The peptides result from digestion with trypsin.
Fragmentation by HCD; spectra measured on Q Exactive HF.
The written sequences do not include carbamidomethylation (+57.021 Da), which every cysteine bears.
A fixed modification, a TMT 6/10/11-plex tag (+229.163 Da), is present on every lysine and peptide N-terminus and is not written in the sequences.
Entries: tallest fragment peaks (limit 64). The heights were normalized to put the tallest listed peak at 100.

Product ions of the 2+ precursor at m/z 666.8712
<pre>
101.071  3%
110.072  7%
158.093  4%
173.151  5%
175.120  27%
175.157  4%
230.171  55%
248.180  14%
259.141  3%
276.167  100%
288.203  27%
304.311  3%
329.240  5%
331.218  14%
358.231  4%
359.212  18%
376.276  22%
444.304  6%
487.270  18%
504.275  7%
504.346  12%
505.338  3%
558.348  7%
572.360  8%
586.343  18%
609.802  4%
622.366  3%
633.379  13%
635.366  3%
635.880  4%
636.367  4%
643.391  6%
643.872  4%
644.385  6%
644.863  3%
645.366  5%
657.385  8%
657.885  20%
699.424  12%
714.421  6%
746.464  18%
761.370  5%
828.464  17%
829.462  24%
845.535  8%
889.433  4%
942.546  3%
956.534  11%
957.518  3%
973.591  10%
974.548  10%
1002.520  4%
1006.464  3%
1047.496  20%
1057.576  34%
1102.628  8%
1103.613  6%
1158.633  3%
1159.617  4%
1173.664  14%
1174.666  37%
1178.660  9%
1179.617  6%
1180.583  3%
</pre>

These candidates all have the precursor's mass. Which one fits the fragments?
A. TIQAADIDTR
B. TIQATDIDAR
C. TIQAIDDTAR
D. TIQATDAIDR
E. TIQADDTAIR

(A)
Matched b and y ion counts: 15 for A, 9 for B, 9 for C, 9 for D and 10 for E.

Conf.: 99%
Annotation:
- 101.071: imm(Q)
- 158.093: y1-NH3
- 175.120: y1
- 230.171: intact tag
- 259.141: y2-NH3
- 276.167: y2
- 331.218: b1
- 444.304: b2
- 504.275: y4
- 572.360: b3
- 643.391: b4
- 714.421: b5
- 761.370: y7
- 829.462: b6
- 889.433: y8
- 942.546: b7
- 1002.520: y9
- 1057.576: b8
- 1158.633: b9